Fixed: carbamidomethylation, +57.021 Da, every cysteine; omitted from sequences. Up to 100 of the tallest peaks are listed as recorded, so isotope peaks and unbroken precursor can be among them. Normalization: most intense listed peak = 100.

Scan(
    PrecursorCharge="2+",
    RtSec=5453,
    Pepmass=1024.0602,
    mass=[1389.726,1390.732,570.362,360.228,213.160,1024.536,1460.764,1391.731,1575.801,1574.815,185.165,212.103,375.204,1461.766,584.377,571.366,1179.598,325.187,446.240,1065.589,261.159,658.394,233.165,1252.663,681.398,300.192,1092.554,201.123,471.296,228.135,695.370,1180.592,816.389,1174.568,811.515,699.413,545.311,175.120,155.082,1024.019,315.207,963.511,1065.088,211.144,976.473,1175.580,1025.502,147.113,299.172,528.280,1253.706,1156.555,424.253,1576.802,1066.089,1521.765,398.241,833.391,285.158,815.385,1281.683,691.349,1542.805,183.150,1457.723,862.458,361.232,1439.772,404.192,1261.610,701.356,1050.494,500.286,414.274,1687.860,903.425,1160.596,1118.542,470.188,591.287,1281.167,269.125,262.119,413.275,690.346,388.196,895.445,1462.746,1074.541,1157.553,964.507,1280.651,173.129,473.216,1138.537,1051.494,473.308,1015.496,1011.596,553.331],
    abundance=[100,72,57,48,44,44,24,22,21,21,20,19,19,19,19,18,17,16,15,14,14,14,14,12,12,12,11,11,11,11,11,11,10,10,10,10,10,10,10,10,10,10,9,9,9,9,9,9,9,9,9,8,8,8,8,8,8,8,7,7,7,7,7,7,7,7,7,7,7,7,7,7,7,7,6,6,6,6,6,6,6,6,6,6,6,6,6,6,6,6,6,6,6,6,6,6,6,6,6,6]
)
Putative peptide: VIFLNAPLSETYDLGGPLK
ID confidence: confident, 99%
Mods: none | Molecular formula: C96H151N21O28 | Calculated mass: 2046.1037 Da | Precursor error: +1.0 ppm | Share of listed intensity explained: 50% | Protein: Immunophilin (Esi_0355_0021, D7FZ58) | Location: 218-236 | Precursor neutral mass: 2046.106 Da | Residues the ladder does not order: V1-I2, P7-L8, G16-L18
Fragment ions:
1389.726	y13
1390.732	y13 iso1
360.228	b3
213.160	b2
1460.764	y14
1391.731	y13 iso2
1574.815	y15
185.165	a2
212.103	internal-GGP
375.204	internal-FLN
1461.766	y14 iso1
584.377	y6
1179.598	y11
325.187	internal-LGGP
446.240	internal-FLNA
658.394	b6
681.398	y7-18
1092.554	y10
471.296	y5
228.135	internal-LGG
695.370	y13^2
1180.592	y11 iso1
699.413	y7
963.511	y9
147.113	y1
299.172	internal-LNA
862.458	y8
361.232	b3 iso1
414.274	y4
1687.860	y16
1074.541	y10-18
964.507	y9 iso1
473.308	b4

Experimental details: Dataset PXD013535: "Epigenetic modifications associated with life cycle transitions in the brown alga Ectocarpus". The biological material was derived from Ectocarpus siliculosus. Recorded for this sample: strain: Ec32; material: histones from isolated nuclei; extract: acid-extracted histones, SDS-PAGE gel band, protease digest. Protein digestion was performed with trypsin. Recorded with HCD fragmentation (instrument: Q Exactive HF-X).